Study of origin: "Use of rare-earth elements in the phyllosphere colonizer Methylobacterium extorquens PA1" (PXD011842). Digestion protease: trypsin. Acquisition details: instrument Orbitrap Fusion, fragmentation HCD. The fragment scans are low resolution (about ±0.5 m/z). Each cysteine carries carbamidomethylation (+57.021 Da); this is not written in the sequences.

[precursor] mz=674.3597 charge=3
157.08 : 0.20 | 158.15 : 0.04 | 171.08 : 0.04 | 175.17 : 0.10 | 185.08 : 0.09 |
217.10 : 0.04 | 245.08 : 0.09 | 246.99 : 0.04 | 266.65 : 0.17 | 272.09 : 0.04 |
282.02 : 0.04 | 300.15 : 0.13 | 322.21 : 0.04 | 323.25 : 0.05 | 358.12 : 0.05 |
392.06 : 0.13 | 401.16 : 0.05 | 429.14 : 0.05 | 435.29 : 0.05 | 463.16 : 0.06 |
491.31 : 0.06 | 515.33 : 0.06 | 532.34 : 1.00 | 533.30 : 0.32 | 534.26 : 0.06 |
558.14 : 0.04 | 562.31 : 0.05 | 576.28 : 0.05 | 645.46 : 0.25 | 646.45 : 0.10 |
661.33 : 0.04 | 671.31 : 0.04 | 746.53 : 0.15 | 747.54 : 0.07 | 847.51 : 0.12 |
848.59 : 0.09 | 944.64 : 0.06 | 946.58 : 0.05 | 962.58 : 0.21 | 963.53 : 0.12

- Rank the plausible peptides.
  ALDEFVVDGIDTTLPLFR
How sure: 99%

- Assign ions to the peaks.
  y4: 532.34
y4 M+1: 533.30
y5: 645.46
y8: 962.58
a2 or y1-H2O: 157.08
y4^2: 266.65
y6: 746.53
b3: 300.15
y8 M+1: 963.53
y7: 847.51
y5 M+1: 646.45
y1: 175.17
b2: 185.08
y6 M+1: 747.54
y4-NH3: 515.33
y8-H2O: 944.64
b5: 576.28
b9: 946.58
y5^2: 323.25
b4: 429.14
y3: 435.29
y2: 322.21